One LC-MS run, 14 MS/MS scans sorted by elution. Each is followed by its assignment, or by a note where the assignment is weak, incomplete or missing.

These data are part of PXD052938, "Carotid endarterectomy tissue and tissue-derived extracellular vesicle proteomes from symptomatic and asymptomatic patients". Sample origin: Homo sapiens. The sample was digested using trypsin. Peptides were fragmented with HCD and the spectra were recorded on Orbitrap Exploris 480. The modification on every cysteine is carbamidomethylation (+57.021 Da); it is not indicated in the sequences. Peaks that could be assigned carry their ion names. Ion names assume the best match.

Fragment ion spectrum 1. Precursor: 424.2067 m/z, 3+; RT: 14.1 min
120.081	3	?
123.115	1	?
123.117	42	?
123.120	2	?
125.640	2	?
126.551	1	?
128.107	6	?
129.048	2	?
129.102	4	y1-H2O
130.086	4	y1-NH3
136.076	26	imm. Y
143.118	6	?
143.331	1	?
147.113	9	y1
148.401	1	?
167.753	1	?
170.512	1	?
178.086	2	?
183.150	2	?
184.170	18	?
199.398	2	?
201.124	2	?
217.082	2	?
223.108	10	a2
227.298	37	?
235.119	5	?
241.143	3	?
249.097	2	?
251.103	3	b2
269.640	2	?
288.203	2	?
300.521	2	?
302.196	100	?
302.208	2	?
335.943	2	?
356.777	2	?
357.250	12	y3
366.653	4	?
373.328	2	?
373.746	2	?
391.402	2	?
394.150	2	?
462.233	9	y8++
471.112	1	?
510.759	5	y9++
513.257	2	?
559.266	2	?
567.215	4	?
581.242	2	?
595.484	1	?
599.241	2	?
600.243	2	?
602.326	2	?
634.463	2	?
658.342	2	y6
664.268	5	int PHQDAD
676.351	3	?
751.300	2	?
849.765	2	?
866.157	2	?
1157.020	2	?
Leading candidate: YSPHQDADPLK
How sure: moderate

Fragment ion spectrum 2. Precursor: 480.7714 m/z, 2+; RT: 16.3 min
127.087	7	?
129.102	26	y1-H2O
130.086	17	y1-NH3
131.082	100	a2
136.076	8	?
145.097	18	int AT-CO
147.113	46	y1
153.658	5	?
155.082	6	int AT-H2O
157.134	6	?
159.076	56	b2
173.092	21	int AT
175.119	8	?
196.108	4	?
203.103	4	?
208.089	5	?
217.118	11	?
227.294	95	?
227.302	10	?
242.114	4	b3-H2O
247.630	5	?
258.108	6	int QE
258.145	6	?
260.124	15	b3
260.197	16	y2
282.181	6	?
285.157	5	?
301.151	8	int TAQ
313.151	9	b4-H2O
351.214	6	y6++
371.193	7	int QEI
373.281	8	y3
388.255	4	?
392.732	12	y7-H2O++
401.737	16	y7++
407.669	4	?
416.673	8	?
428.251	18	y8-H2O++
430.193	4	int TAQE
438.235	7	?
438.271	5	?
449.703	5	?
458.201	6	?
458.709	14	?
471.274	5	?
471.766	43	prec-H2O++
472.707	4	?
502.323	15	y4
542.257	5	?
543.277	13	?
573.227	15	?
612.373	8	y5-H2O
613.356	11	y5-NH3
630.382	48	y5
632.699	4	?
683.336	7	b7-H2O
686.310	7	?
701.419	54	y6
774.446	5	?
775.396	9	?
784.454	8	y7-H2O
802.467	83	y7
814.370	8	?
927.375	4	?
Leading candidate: SATAQEIIK
How sure: very high
Theoretical neutral mass: 959.5288 Da; Mass error: -0.5 ppm

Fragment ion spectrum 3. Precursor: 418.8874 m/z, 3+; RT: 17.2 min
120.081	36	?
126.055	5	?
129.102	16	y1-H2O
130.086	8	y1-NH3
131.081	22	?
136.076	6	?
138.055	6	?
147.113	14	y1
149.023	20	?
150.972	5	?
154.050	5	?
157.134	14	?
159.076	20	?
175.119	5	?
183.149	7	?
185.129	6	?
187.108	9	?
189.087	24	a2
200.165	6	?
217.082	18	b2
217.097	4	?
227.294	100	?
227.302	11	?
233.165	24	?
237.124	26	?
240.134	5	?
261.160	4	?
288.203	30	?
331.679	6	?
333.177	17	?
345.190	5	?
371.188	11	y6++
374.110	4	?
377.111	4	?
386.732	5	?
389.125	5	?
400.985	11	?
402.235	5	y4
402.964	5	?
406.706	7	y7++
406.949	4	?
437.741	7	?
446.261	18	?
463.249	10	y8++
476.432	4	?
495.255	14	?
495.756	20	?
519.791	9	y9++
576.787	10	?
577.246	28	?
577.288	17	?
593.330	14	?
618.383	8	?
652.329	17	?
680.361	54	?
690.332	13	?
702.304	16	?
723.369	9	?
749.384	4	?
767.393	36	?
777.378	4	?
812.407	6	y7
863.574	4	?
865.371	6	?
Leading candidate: SEILAHW[+15.9949]SPAK
How sure: very low

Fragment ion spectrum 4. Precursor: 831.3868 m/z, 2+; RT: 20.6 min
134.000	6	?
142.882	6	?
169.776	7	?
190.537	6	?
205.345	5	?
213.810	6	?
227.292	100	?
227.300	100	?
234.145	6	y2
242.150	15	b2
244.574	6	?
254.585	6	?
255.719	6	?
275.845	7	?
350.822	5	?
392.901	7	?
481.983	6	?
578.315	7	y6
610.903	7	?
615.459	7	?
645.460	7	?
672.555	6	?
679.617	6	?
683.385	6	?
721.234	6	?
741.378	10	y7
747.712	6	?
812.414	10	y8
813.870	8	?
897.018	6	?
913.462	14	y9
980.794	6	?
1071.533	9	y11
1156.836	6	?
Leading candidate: LQM[+15.9949]DSSATAYGSTVSK
How sure: high
Theoretical neutral mass: 1660.7614 Da; Mass error: -1.4 ppm

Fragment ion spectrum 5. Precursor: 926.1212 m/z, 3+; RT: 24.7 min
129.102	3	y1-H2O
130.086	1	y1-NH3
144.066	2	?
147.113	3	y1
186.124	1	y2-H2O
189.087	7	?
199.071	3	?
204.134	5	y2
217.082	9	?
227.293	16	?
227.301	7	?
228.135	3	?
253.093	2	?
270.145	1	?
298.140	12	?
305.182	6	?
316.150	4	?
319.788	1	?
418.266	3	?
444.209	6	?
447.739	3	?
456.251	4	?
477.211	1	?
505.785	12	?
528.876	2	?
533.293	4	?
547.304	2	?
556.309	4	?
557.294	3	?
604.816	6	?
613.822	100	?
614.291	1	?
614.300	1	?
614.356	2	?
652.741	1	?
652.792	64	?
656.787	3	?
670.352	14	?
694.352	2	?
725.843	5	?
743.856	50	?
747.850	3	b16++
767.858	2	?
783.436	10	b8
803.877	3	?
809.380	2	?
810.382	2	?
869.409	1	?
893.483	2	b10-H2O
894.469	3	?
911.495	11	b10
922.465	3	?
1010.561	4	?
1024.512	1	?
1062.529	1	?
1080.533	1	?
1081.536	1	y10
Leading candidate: GIEVVDVAAGGAHSACVTAAGDLYTWGK selected as M+1
How sure: low

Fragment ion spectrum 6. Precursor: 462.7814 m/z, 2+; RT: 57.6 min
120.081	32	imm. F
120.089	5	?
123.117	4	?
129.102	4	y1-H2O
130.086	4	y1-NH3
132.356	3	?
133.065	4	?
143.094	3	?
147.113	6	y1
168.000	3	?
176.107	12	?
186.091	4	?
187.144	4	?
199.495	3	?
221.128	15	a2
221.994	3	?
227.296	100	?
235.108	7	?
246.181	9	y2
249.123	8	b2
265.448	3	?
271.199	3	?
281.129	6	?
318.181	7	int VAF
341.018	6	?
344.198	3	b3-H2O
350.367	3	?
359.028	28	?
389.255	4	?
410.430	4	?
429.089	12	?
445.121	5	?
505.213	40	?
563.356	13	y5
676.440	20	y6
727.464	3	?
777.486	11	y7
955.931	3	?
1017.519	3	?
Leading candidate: FTIVAFVK
How sure: very high
Theoretical neutral mass: 923.5480 Da; Mass error: +0.2 ppm

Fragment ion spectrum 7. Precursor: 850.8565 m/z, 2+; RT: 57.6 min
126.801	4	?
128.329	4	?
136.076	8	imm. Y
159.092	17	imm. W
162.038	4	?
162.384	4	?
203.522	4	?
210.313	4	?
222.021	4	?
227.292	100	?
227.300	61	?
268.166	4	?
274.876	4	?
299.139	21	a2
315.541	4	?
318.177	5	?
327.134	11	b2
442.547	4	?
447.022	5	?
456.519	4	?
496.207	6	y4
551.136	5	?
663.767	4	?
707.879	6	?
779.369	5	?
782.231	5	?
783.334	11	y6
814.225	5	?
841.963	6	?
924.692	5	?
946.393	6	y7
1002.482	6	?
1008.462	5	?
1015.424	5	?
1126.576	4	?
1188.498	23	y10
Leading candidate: YYWGGQYTWDM[+31.9898]AK
How sure: very low

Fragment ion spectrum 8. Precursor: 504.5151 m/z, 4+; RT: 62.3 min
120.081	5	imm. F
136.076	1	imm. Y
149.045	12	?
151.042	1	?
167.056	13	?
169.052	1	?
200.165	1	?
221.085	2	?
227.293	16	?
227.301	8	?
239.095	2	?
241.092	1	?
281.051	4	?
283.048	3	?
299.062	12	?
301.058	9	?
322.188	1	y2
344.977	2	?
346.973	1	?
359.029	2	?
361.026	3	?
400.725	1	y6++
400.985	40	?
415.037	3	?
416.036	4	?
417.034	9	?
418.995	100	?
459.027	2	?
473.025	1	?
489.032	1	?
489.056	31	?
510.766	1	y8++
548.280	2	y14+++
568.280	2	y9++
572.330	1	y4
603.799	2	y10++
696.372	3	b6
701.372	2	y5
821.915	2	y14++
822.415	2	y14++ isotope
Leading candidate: FPKPPEIAN[+0.9840]GYVEHLFR
How sure: high
Theoretical neutral mass: 2014.0312 Da; Mass error: +0.0 ppm

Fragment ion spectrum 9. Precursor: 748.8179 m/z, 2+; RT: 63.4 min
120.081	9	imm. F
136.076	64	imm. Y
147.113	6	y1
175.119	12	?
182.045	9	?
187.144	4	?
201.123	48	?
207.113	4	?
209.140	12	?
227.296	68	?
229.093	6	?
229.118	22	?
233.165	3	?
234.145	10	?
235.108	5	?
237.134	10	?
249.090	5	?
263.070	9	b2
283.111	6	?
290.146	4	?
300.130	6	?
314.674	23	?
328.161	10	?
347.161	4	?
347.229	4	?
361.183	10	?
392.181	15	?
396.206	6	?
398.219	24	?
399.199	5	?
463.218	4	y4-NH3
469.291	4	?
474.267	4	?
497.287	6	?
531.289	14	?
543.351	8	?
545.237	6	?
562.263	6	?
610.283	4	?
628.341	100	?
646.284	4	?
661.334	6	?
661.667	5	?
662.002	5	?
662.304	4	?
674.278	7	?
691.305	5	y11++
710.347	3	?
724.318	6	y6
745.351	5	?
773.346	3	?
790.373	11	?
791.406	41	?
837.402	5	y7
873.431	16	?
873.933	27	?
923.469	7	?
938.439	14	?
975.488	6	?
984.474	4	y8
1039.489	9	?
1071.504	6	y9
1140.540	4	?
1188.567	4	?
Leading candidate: DM[+15.9949]YSFLEDM[+31.9898]GLK
How sure: moderate

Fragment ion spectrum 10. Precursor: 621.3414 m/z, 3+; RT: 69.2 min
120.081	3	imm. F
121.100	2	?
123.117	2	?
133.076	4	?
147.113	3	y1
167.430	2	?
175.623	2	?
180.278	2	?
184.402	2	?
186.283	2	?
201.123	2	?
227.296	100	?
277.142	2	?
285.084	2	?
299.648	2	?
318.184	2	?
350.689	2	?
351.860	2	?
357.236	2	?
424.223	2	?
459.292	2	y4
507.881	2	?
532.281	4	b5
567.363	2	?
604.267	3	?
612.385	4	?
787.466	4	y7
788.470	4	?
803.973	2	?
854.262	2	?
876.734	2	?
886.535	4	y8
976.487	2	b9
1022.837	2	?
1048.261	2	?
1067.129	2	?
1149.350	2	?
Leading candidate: ILGTM[+15.9949]PAFEVSLQALQK
How sure: high
Theoretical neutral mass: 1861.0019 Da; Mass error: +0.2 ppm

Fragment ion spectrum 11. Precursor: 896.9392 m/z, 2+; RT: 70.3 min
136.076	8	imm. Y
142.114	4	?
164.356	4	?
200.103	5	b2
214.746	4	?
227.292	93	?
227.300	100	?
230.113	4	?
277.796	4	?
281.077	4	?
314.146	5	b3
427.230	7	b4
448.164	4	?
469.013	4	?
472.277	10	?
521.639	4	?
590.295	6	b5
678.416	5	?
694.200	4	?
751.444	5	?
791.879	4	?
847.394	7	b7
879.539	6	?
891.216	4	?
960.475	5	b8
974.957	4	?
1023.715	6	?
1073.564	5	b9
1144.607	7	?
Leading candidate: AQNLYQELLTQEGQAS
How sure: high
Theoretical neutral mass: 1791.8639 Da; Mass error: -0.0 ppm

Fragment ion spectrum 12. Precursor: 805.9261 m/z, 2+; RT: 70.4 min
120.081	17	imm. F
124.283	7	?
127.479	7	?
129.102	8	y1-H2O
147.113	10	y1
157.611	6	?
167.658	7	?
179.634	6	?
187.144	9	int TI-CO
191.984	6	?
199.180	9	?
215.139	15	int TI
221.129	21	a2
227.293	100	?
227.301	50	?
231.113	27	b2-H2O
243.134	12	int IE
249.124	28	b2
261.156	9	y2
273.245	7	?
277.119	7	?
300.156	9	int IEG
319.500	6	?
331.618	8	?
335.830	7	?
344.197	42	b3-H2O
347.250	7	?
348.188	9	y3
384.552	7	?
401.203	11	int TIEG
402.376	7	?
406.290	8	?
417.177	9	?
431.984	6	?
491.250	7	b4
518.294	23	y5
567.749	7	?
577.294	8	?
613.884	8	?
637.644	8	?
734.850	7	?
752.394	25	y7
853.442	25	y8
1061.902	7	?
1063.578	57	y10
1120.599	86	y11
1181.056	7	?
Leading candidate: FTIEGPLTSFGLSNK
How sure: very high
Theoretical neutral mass: 1609.8352 Da; Mass error: +1.5 ppm

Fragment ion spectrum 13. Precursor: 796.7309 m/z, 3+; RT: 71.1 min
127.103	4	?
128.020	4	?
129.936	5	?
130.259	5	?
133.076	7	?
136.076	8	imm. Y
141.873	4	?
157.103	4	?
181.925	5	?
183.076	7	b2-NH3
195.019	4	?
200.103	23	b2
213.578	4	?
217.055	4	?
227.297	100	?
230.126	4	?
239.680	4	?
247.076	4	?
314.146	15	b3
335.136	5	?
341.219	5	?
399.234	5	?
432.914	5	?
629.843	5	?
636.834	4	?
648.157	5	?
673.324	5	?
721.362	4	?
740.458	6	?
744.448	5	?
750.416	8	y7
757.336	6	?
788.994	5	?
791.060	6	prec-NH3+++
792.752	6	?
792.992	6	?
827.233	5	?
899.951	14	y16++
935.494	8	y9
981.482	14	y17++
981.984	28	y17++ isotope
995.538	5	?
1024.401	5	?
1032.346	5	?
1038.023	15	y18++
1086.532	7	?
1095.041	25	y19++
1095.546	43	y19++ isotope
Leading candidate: AQNLYQELLTQEGQASFQGLK + a sodium ion in place of a proton (+21.982 Da) (site open)
How sure: low

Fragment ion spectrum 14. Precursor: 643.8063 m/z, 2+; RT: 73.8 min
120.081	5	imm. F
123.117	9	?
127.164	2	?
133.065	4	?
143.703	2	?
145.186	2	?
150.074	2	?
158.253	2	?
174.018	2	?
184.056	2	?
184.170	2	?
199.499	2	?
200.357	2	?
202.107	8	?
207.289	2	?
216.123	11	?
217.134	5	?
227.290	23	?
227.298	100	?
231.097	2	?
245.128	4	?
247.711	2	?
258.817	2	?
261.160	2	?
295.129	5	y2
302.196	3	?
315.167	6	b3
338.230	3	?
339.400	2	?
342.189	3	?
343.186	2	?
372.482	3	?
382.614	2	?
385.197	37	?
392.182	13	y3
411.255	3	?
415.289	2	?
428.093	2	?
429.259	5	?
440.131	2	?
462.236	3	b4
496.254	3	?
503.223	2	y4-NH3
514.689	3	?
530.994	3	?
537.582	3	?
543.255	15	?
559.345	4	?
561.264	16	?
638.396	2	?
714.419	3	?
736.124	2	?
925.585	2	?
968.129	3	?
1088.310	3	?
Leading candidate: NSLFFSAQPFE
How sure: low